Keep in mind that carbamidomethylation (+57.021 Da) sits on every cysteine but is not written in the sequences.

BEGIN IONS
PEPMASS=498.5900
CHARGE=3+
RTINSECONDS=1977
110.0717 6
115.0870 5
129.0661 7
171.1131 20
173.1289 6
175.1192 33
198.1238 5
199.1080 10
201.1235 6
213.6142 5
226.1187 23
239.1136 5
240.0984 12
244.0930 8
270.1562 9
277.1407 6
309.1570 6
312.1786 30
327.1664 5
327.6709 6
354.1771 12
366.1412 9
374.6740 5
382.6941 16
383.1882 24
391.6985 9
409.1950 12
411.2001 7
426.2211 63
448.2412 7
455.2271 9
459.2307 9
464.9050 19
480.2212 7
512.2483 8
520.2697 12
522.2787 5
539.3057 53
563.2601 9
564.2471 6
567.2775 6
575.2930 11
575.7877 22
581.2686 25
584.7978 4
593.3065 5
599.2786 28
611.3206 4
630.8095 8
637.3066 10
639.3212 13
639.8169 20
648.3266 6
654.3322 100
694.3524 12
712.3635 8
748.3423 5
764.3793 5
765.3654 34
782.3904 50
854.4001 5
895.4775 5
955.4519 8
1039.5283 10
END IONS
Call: TPQQGSIQDINHR (confidence 0.95); or PTQQGSIQDINHR (confidence 0.05)
The order of two neighbouring residues is in doubt.
Molecular formula: C61H100N22O22 | Monoisotopic mass: 1492.7383 Da | Precursor error: +6.6 ppm | Matched intensity: 88% | Backbone bonds with an ion: 12 of 12
Fragment ions for the first candidate:
175.12 y1
312.18 y2
426.22 y3
213.61 y3 2+
539.31 y4
270.16 y4 2+
654.33 y5
327.67 y5 2+
782.39 y6
391.70 y6 2+
895.48 y7
448.24 y7 2+
1039.53 y9
520.27 y9 2+
648.33 y11 2+
464.91 y12 3+
199.11 b2
327.17 b3
455.23 b4
512.25 b5
599.28 b6
712.36 b7
955.45 b9
409.20 y3-NH3
522.28 y4-NH3
637.31 y5-NH3
764.38 y6-H2O
765.37 y6-NH3
382.69 y6-H2O 2+
383.19 y6-NH3 2+
575.29 y10-H2O 2+
575.79 y10-NH3 2+
639.32 y11-H2O 2+
639.82 y11-NH3 2+
309.16 b3-H2O
581.27 b6-H2O
694.35 b7-H2O
171.11 a2
173.13 internal-SI-CO
198.12 internal-PQ-CO
201.12 internal-SI
226.12 internal-PQ
244.09 internal-QD
354.18 internal-PQQ
411.20 internal-PQQG
480.22 internal-DINH
110.07 immonium H

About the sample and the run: The sample originates from Homo sapiens. Fragmented by HCD.